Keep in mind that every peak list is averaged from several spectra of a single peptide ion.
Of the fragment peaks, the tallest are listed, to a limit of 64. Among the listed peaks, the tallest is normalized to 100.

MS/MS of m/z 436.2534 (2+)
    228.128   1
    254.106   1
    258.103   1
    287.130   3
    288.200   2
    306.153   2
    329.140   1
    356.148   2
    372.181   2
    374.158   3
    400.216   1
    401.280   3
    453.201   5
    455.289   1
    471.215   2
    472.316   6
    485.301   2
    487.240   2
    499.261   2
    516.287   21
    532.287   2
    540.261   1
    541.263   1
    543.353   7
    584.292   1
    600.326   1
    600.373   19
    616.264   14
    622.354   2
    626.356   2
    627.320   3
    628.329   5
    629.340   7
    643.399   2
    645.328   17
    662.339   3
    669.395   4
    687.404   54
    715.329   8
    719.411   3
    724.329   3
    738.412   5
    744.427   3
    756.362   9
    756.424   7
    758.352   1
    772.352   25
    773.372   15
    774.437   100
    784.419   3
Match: PSSGAAILR
Match confidence: 0.99
Other candidates: none
Mods: none
Elemental formula: C37H66N12O12
Residues the ladder does not order: L8-R9
Ion assignments:
774.437,y8
687.404,y7
600.373,y6
543.353,y5
756.424,y8-18
472.316,y4
453.201,b6-18
669.395,y7-18
401.280,y3
287.130,int SGAA
288.200,y2
471.215,b6
455.289,y4-17
329.140,b4
584.292,b7

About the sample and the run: Species of origin: Zea mays. The experiment used CID for fragmentation.